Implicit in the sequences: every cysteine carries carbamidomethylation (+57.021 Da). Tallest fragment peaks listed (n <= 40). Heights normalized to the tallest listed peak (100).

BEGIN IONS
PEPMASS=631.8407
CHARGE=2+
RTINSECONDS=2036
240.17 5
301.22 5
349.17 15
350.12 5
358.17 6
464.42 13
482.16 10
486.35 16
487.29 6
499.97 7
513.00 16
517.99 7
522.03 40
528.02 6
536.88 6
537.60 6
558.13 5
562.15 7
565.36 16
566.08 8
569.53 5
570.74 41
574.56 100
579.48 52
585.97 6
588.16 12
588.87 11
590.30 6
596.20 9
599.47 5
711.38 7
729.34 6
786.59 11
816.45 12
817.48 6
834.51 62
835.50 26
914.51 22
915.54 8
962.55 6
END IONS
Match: DGQKPFLKKDS (prob. 0.99)
Chemical formula: C56H91N15O18 | Precursor mass error: +0.2 ppm | Bonds covered: 8 of 10 | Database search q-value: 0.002 | Observed mass: 1261.667 Da
Interpreted peaks: 301.22 = b3, 349.17 = y3, 350.12 = y3 M+1, 482.16 = y8 2+, 522.03 = b9 2+, 565.36 = y10-H2O 2+, 574.56 = y10 2+, 579.48 = b10 2+, 590.30 = y5, 786.59 = b7, 816.45 = y7-H2O, 834.51 = y7, 835.50 = y7 M+1, 914.51 = b8, 915.54 = b8 M+1, 962.55 = y8

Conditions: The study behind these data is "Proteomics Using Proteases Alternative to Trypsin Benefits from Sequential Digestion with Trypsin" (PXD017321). Species: Schizosaccharomyces pombe OY26. Experimental condition: strain: oy26; material: whole cell lysate; extract: in-gel digest with AspN. Protein cleavage by Asp-N. These are CID spectra acquired on LTQ Orbitrap Elite. MS2 resolution: low (0.5 m/z tolerance).